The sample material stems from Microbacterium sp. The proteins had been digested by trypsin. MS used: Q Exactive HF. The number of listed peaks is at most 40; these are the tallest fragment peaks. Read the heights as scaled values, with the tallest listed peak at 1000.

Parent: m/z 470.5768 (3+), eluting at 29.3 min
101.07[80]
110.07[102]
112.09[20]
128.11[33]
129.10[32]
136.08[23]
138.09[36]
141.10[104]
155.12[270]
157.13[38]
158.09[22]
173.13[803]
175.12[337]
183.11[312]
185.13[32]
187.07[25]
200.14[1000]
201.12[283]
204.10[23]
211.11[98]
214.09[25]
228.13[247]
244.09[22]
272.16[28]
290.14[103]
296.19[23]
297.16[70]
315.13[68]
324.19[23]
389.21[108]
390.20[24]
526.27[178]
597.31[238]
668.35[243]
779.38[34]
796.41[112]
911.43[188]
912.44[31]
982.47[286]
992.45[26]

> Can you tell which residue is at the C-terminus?
That is arginine (R).

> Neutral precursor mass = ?
(m/z − 1.00728) × 3 = 1408.709 Da.

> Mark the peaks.
  101.07 imm. Q
  110.07 imm. H
  112.09 imm. R-NH3
  157.13 int IA-CO
  158.09 y1-NH3
  173.13 int LS-CO
  175.12 y1
  183.11 int LS-H2O
  185.13 int IA
  187.07 int AD
  200.14 a2
  201.12 int LS
  211.11 b2-NH3
  228.13 b2
  244.09 int DQ
  272.16 int SIA
  290.14 y2
  297.16 b3-H2O
  315.13 int ADQ
  389.21 y3
  390.20 y7-NH3++
  526.27 y4
  597.31 y5
  668.35 y6
  779.38 y7-NH3
  796.41 y7
  911.43 y8
  982.47 y9

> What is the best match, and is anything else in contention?
1. NLSIADQAAHVDR (prob. 0.99)

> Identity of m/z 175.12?
Ion: y1. m/z: 175.12. Corresponds to the last residue (R), charge 1+.

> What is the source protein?
IMP dehydrogenase (guaB, A0ACD4B9H0, Microbacterium maritypicum), residues 76 to 88.